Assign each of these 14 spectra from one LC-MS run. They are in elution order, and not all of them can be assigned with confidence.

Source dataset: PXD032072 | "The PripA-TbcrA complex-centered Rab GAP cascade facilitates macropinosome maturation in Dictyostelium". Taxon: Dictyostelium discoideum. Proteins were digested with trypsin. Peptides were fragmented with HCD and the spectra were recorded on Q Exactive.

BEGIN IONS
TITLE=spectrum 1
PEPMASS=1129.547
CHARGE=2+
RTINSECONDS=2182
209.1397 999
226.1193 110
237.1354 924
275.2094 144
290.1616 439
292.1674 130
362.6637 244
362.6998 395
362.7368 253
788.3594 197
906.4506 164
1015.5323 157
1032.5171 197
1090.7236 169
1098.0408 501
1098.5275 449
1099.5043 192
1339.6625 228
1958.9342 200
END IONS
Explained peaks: y2 (275.2094), y11 (1339.6625), b2 (237.1354), b9 (1032.5171), b3-18 (290.1616), a2 (209.1397), internal-YK (292.1674)
Candidate peptides:
1. HVASYM[Oxidation]TLLQTEDEDAYKK, 0.60

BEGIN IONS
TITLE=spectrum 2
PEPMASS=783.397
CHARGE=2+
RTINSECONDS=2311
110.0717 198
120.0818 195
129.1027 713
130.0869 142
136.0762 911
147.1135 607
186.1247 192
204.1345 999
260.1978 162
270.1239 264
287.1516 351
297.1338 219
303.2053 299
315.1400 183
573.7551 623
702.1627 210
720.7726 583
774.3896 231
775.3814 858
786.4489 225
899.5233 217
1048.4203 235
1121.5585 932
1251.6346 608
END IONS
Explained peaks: y1 (147.1135), y2 (204.1345), y3 (303.2053), y11 (1251.6346), b2 (315.1400), y1-18 (129.1027), y1-17 (130.0869), y2-18 (186.1247), b2-18 (297.1338), b8-17 (1048.4203), b9-18^2 (573.7551), a2 (287.1516), precursor-18^2 (774.3896), immonium H (110.0717), immonium Y (136.0762)
Candidate peptides:
1. QWYETHYGVVVGK, 0.90
Protein's organism: Dictyostelium discoideum | Residues the ladder does not order: Q1-W2, Y3-V10

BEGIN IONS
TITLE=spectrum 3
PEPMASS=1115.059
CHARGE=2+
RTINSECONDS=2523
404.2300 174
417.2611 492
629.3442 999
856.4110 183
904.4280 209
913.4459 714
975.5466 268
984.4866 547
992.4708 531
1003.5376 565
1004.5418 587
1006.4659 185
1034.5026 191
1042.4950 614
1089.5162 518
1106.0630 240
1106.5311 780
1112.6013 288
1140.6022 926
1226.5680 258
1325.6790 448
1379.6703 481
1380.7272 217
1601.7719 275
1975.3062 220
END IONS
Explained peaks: y3 (404.2300), y9 (904.4280), y11 (1089.5162), y12 (1226.5680), b3 (417.2611), b5 (629.3442), b8 (1003.5376), b9 (1140.6022), b11 (1325.6790), b16^2 (856.4110), b17^2 (913.4459), b18^2 (1006.4659), a8 (975.5466), a9 (1112.6013), precursor-18^2 (1106.0630), precursor-17^2 (1106.5311), b8 13C (1004.5418)
Candidate peptides:
1. LFRPDNFIHGQSGAGNNWAK, 0.90
Protein's organism: Dictyostelium discoideum | Residues the ladder does not order: L1-R3, P4-D5, N6-I8, G10-Q11, S12-N16, A19-K20

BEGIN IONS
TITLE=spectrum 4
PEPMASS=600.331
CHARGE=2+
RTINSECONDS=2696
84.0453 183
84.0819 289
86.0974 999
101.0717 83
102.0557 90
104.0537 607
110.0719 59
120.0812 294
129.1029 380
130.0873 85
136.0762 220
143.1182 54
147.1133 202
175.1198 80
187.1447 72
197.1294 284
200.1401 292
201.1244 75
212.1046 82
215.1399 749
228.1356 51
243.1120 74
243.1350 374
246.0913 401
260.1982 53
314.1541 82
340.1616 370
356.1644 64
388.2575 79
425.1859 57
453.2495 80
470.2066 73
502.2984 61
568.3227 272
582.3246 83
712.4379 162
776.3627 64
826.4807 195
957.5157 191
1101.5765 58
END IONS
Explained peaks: y1 (147.1133), y2 (260.1982), y3 (388.2575), y4 (502.2984), y6 (712.4379), y7 (826.4807), y8 (957.5157), b2 (243.1350), y1-18 (129.1029), y1-17 (130.0873), y5-17 (582.3246), b3-18 (356.1644), b4-18 (470.2066), a1 (102.0557), a2 (215.1399), internal-NL-28 (200.1401), internal-PN (212.1046), internal-NL (228.1356), internal-NQ (243.1120), internal-MN (246.0913), internal-PNQ (340.1616), internal-LPNQ (453.2495), immonium E-18 (84.0453), immonium K-17 (84.0819), immonium L/I (86.0974), immonium Q (101.0717), immonium M (104.0537)
Candidate peptides:
1. ELMNLPNQLK, 0.99
Protein's organism: Dictyostelium discoideum | Residues the ladder does not order: E1-L2, L5-P6

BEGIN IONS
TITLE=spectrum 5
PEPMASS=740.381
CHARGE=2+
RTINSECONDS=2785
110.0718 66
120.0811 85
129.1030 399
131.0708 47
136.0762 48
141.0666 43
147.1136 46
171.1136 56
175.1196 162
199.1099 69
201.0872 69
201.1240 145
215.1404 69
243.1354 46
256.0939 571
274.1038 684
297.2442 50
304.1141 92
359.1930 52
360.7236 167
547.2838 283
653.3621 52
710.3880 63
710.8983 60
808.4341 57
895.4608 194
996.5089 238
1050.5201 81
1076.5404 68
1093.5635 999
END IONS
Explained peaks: y1 (175.1196), y7 (808.4341), y8 (895.4608), y9 (996.5089), y10 (1093.5635), y10^2 (547.2838), b3 (274.1038), y10-17 (1076.5404), b2-18 (141.0666), b3-18 (256.0939), internal-LT (215.1404), immonium F (120.0811)
Candidate peptides:
1. ASDLPTSNFSALTR, 0.90
Protein's organism: Dictyostelium discoideum | Residues the ladder does not order: A1-D3, N8-T13

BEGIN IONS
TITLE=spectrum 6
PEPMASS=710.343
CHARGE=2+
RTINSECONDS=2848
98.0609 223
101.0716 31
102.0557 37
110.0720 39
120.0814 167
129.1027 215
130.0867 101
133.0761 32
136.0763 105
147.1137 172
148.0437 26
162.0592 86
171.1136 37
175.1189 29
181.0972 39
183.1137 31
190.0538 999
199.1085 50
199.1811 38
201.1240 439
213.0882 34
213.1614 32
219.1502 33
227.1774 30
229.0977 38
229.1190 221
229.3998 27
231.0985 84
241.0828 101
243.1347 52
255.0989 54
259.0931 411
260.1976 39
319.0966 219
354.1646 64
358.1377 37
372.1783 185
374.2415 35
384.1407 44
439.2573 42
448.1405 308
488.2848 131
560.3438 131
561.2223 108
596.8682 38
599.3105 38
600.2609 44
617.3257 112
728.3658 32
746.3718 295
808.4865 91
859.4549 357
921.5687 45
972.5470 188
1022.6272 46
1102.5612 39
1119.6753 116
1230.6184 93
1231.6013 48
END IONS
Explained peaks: y1 (147.1137), y2 (260.1976), y3 (374.2415), y4 (488.2848), y5 (617.3257), y6 (746.3718), y7 (859.4549), y8 (972.5470), y10 (1230.6184), b1 (190.0538), b2 (319.0966), b3 (448.1405), b4 (561.2223), y1-18 (129.1027), y1-17 (130.0867), y6-18 (728.3658), b2-64 (255.0989), b3-64 (384.1407), a1 (162.0592), internal-LI-28 (199.1811), internal-LI (227.1774), internal-EE-28 (231.0985), internal-EE-18 (241.0828), internal-EL (243.1347), internal-EE (259.0931), internal-EEL-18 (354.1646), internal-ENN (358.1377), internal-EEL (372.1783), immonium E (102.0557)
Candidate peptides:
1. [Acetyl]-M[Oxidation]EELIEENNIK, 0.99
Protein's organism: Dictyostelium discoideum | Residues the ladder does not order: none

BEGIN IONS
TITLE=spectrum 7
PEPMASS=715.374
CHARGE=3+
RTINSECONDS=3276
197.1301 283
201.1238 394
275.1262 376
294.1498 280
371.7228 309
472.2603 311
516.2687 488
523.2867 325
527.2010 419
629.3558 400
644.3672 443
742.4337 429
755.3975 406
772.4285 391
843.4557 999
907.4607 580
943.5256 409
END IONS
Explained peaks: y2 (294.1498), y8 (907.4607), b2 (275.1262), b4 (516.2687), b5 (629.3558), b6 (742.4337), b6^2 (371.7228), b8 (943.5256), b8^2 (472.2603), y6-64 (644.3672), y7-64 (772.4285), y8-64 (843.4557), internal-LS (201.1238)
Candidate peptides:
1. HHQILLSNFFAQTEALM[Oxidation]K, 0.90
Protein's organism: Dictyostelium discoideum | Residues the ladder does not order: Q3-I4, S7-N8, A11-L16, M17-K18

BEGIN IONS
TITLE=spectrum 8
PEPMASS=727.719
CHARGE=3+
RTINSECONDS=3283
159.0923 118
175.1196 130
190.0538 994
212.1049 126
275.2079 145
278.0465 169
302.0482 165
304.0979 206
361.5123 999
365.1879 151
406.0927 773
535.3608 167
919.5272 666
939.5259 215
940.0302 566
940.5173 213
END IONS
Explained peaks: y2 (275.2079), y4 (535.3608), y8 (919.5272), y17^2 (939.5259), b1 (190.0538), b2 (304.0979), internal-NP (212.1049)
Candidate peptides:
1. [Acetyl]-M[Oxidation]NPGLYADLTKPTADFIKK, 0.90
Protein's organism: Dictyostelium discoideum | Residues the ladder does not order: P3-K11, P12-D15, F16-I17

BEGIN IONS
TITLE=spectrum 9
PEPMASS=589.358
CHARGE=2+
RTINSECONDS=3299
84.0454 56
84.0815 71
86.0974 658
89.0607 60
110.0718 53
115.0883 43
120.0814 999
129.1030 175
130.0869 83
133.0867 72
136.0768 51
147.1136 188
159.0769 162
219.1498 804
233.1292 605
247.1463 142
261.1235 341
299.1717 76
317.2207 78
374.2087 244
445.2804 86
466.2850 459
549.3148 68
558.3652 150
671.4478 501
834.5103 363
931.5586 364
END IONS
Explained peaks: y1 (147.1136), y3 (317.2207), y4 (445.2804), y5 (558.3652), y6 (671.4478), y7 (834.5103), y8 (931.5586), y8^2 (466.2850), b2 (247.1463), y1-18 (129.1030), y1-17 (130.0869), a2 (219.1498), internal-PY-28 (233.1292), internal-PY (261.1235), internal-IQG (299.1717), internal-PYL (374.2087), immonium Q-17 (84.0454), immonium K-17 (84.0815), immonium L/I (86.0974), immonium F (120.0814), immonium Y (136.0768)
Candidate peptides:
1. FVPYLIQGIK, 0.99
Protein's organism: Dictyostelium discoideum | Residues the ladder does not order: F1-V2, G8-I9

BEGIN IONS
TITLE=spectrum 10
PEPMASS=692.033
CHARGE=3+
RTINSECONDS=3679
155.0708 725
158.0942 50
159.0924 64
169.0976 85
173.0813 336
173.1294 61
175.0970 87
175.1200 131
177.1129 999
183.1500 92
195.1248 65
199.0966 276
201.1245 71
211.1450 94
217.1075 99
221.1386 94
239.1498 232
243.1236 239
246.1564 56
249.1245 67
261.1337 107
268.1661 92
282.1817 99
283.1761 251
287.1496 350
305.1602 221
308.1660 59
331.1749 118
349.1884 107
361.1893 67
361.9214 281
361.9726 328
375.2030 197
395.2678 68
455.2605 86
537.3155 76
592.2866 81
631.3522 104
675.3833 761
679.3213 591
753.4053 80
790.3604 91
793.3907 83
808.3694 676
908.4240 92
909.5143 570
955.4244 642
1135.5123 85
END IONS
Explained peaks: y1 (175.1200), y2 (246.1564), y5 (592.2866), y6 (679.3213), y7 (808.3694), y8 (955.4244), b3 (268.1661), b9 (909.5143), y1-17 (158.0942), y7-18 (790.3604), internal-PAL (282.1817), internal-PALL (395.2678)
Candidate peptides:
1. VPALLTEQGPLFESNTMAR, 0.90
Protein's organism: Dictyostelium discoideum | Residues the ladder does not order: V1-A3, L4-G9, P10-L11, N15-M17

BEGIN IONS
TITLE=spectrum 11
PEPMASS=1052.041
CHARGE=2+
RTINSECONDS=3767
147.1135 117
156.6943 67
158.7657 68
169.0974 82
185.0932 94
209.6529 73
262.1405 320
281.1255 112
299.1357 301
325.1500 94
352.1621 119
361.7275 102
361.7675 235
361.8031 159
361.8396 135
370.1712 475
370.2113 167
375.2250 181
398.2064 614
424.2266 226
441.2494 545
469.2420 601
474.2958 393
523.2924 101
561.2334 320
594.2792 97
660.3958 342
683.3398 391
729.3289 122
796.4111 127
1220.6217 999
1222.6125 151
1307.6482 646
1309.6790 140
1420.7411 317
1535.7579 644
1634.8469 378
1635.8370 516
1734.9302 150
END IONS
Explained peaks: y1 (147.1135), y2 (262.1405), y3 (375.2250), y4 (474.2958), y6 (660.3958), y11 (1220.6217), y12 (1307.6482), y13 (1420.7411), y14 (1535.7579), y15 (1634.8469), b2 (169.0974), b4 (370.1712), b5 (469.2420), b7 (683.3398), b8 (796.4111), b4-18 (352.1621), a5 (441.2494), internal-PS (185.0932), internal-PSN-18 (281.1255), internal-PSN (299.1357), internal-PSNV (398.2064), internal-PSNFD (561.2334), y15 13C (1635.8370)
Candidate peptides:
1. APSNVVDLSPSNFDSVVLDK, 0.99
Protein's organism: Dictyostelium discoideum | Residues the ladder does not order: A1-P2, S3-N4, P10-D14, S15-V16

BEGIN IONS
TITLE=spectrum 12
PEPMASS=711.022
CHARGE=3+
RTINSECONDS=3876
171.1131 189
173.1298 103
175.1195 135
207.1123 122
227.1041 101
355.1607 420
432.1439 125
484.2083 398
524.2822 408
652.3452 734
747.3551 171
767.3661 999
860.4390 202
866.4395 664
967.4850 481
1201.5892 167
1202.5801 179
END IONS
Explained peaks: y1 (175.1195), y4 (524.2822), y5 (652.3452), y6 (767.3661), y7 (866.4395), y8 (967.4850), y10 (1201.5892), b2 (171.1131), internal-PE (227.1041), internal-PEQ (355.1607), internal-PEQE (484.2083)
Candidate peptides:
1. AVYPEQELSFTVDQFTTR, 0.90
Protein's organism: Dictyostelium discoideum | Residues the ladder does not order: A1-V2, Y3-L8, S9-F10, F15-T17

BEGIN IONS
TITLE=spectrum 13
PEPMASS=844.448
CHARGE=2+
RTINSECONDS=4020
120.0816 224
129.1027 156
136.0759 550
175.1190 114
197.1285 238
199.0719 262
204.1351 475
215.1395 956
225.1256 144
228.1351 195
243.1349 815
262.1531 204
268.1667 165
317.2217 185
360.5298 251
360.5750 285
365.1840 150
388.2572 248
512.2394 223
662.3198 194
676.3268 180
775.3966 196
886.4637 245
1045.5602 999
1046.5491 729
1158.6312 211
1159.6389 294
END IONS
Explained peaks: y2 (204.1351), y3 (317.2217), y4 (388.2572), y10 (1045.5602), y11 (1158.6312), b2 (243.1349), y1-18 (129.1027), b2-18 (225.1256), b5-18 (512.2394), a2 (215.1395), internal-LN (228.1351), y11 13C (1159.6389)
Candidate peptides:
1. ELASEISDDLNLALGK, 0.90
Protein's organism: Dictyostelium discoideum | Residues the ladder does not order: E1-L2, A3-E5, S7-L12, G15-K16

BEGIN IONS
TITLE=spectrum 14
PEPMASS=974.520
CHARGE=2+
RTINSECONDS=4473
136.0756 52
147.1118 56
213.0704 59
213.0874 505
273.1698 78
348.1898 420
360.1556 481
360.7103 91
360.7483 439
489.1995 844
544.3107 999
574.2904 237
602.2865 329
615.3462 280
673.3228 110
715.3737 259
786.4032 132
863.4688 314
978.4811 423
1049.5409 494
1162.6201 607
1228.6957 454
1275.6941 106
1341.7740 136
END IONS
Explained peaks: y1 (147.1118), y3 (348.1898), y5 (544.3107), y6 (615.3462), y8 (863.4688), y9 (978.4811), y10 (1049.5409), y11 (1162.6201), y12 (1275.6941), b6 (673.3228), b7 (786.4032), internal-PD (213.0874), internal-PDF (360.1556), internal-PDFE (489.1995), internal-PDFEI (602.2865)
Candidate peptides:
1. LAPDFEILADTFAPVSNK, 0.90
Protein's organism: Dictyostelium discoideum | Residues the ladder does not order: L1-E6, T11-F12, P14-V15, S16-N17